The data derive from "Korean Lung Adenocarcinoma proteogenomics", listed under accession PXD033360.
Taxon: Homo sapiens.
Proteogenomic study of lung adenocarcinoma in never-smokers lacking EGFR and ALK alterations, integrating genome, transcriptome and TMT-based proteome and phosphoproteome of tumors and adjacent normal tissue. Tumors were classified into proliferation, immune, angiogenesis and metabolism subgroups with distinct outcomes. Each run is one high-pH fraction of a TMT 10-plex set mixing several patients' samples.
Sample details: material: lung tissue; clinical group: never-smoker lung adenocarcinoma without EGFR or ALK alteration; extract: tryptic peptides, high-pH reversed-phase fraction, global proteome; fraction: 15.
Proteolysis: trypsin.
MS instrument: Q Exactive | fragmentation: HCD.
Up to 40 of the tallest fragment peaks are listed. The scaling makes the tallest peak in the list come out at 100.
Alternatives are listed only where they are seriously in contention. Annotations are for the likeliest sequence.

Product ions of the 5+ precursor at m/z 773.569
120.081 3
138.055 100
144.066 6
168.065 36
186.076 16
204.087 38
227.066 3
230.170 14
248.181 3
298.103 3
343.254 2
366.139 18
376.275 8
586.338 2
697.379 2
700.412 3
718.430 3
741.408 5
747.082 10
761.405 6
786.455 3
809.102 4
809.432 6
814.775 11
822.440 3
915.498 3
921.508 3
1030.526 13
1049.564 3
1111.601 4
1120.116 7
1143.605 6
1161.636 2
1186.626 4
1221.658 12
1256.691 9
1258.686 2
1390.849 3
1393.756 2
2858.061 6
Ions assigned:
- 376.275: y1
- 718.430: y4
- 586.338: b3
- 786.455: b5
- 915.498: b6
- 1030.526: b7
- 1143.605: b8
- 1256.691: b9
- 1393.756: b10
- 697.379: b10^2
- 761.405: b11^2
- 700.412: y4-18
- 138.055: oxonium HexNAc fragment
- 144.066: oxonium HexNAc fragment
- 168.065: oxonium HexNAc-2H2O
- 186.076: oxonium HexNAc-H2O
- 204.087: oxonium HexNAc
- 366.139: oxonium HexHexNAc
- 747.082: Y0^3
- 814.775: Y1^3
- 1120.116: Y0^2
- 1221.658: Y1^2
- 230.170: intact tag
Best hit: (tmt)-DLQSLEDILHQVEN(HexNAc4Hex5)K(tmt) with an M+2 precursor
Confidence in the match: 90%
Modifications: a TMT 6/10/11-plex tag on the N-terminus, an N-glycan of composition HexNAc4Hex5 on N14 and a TMT 6/10/11-plex tag on K15
Molecular formula: C154[13C]8H267N27[15N]2O77
Calculated mass: 3860.8078 Da
Intensity explained: 85%
Backbone bonds with an ion: 9 of 14
Source protein: Fibrinogen gamma chain (FGG, P02679)
Species: Homo sapiens
Neutral mass: 3862.809 Da (M+2 peak)
Residues the ladder does not order: D1-Q3, S4-L5, V12-N14